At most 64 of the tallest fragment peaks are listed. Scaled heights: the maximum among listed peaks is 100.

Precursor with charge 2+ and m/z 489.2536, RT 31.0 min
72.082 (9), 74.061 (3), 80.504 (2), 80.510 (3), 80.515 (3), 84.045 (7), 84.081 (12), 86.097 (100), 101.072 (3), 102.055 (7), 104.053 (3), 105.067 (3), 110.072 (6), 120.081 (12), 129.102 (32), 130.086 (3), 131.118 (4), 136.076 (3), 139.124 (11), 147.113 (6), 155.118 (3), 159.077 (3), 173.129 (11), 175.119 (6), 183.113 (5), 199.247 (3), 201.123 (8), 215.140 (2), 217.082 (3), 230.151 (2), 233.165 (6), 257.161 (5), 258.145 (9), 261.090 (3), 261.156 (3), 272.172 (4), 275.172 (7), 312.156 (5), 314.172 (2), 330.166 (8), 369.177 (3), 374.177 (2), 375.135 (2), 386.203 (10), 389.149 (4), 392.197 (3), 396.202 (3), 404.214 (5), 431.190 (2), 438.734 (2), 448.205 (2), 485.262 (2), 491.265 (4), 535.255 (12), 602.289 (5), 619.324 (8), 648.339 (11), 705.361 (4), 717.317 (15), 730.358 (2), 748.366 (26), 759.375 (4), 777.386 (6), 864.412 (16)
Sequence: LSELMEQK
Match confidence: 0.99
Mods: none; Formula: C41H72N10O15S; Calculated monoisotopic mass: 976.4899 Da; Error: +2.8 ppm; Cleavages seen: 7 of 7; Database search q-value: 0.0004; From protein: Segregation and condensation protein A (scpA, A0A0B7GYH5); Position in protein: 113-120; Measured neutral mass: 976.493 Da
Fragment annotation: {"84.05": "Imm-E-H2O", "84.08": "Imm-K-NH3", "86.10": "Imm-L/I", "101.07": "Imm-Q", "102.06": "Imm-E", "104.05": "Imm-M", "129.10": "y1-H2O", "130.09": "y1-NH3", "147.11": "y1", "173.13": "a2", "183.11": "b2-H2O", "201.12": "b2", "217.08": "internal SE", "257.16": "y2-H2O", "258.15": "y2-NH3", "261.09": "internal ME", "275.17": "y2", "312.16": "b3-H2O", "330.17": "b3", "374.18": "internal ELM", "386.20": "y3-H2O", "404.21": "y3", "535.26": "y4", "648.34": "y5", "759.38": "y6-H2O", "777.39": "y6", "864.41": "y7"}
Probable co-eluting peptide: LC[Carbamidomethyl]DVVMNK, charge 2, m/z 489.74; its peaks: y2 261.16, b3 389.15, y3 392.20, y4 491.27, y6 705.36

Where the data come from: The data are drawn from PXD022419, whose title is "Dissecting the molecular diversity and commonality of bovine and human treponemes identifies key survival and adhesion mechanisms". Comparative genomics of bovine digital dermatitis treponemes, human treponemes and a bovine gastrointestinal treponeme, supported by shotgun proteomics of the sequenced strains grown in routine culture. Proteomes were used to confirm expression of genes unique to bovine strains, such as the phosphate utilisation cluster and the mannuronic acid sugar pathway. Sample details: organism: Treponema phagedenis; material: cell pellet. Digestion was done with trypsin. Tandem mass spectra were obtained on Q Exactive.